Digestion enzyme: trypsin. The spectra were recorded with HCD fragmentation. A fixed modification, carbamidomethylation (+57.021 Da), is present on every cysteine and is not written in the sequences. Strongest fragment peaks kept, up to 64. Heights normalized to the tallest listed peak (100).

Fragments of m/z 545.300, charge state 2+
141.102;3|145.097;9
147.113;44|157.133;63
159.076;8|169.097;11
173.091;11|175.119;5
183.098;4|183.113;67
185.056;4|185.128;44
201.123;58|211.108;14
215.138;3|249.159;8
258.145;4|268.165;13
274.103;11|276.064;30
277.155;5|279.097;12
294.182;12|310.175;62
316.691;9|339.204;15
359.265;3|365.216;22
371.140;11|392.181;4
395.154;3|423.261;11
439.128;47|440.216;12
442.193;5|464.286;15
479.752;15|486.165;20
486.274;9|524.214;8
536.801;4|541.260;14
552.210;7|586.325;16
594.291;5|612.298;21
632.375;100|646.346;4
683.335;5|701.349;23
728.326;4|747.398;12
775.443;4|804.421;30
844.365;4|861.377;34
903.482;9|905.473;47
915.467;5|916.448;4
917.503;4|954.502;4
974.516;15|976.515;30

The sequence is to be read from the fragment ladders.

The precursor at m/z 545.300 with charge 2+ has a neutral mass of 1088.585 Da.

y series read C-terminus first; origin at water plus a proton (19.018):
y1 147.113: +128.095 = K
y2 294.182: +147.069 = F
y3 365.216: +71.034 = A
y4 464.286: +99.070 = V
y6 632.375: +168.089 = possibly A + P (order not shown)
y7 747.398: +115.023 = D
y8 804.421: +57.023 = G
y9 905.473: +101.052 = T
y10 976.515: +71.042 = A
The gap from the last y ion to the whole peptide (MH+) is 113.08, which corresponds to L/I

Partial sequence: LATGD<gap 168.089>VAFK. Mass does not tell L from I, so L stands for either.

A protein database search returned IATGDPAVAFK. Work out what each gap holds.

- PA: calculated 168.090, observed 168.089
Peptide mass: 1088.587 Da (calculated).

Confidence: confident
Fragment ions: 147.113 = y1 +K | 294.182 = y2 +F | 365.216 = y3 +A | 464.286 = y4 +V | 268.165 = y5++ +A | 632.375 = y6 +P | 316.691 = y6++ | 747.398 = y7 +D | 804.421 = y8 +G | 905.473 = y9 +T | 976.515 = y10 +A | 185.128 = b2 +IA | 277.155 = y2-NH3 | 479.752 = y10-H2O++ | 440.216 = b5-H2O | 157.133 = a2 | 141.102 = internal PA-CO | 145.097 = internal AT-CO | 159.076 = internal TG | 169.097 = internal PA | 173.091 = internal AT | 274.103 = internal TGD | 339.204 = internal PAVA | 486.274 = internal PAVAF